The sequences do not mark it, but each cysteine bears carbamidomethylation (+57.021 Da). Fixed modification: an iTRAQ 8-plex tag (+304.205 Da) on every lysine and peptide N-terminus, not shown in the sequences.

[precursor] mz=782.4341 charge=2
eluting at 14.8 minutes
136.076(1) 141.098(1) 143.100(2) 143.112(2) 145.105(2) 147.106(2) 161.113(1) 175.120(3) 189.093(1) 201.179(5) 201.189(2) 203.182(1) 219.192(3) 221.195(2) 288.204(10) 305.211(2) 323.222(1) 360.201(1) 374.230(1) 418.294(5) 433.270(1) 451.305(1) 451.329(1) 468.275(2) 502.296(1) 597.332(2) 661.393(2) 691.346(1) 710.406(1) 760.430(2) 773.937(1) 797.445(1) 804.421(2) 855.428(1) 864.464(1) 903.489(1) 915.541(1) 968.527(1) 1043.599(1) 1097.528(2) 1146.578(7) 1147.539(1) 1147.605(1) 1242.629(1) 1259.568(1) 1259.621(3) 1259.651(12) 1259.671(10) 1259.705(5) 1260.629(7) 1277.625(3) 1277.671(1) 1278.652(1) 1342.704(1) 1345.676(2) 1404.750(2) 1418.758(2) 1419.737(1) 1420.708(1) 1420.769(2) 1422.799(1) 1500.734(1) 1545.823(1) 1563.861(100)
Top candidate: LGGEVLTTENAR (confidence 90%)
Modified residues: only the fixed ones
Chemical formula: C59[13C]7H114N19[15N]O23
Calculated monoisotopic mass: 1562.8571 Da
Precursor mass error: -2.2 ppm
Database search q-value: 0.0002
Precursor neutral mass: 1562.854 Da
Stretches of unproven order: G2-E4, T7-E9, N10-A11
Identified fragments: y1 (175.120), y3 (360.201), b1 (418.294), b4 (661.393), y6 (691.346), precursor-NH3++ (773.937), y7 (804.421), y8 (903.489), y11 (1146.578), precursor (1563.861)

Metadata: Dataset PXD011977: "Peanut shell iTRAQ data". In terms of species, the sample is from Arachis hypogaea. Conditions of this sample: run type: fraction series; material: shell; extract: high-pH reversed-phase peptide fraction; itraq channels: mixed treatment conditions. Enzyme: trypsin. Tandem mass spectra were obtained on TripleTOF 5600.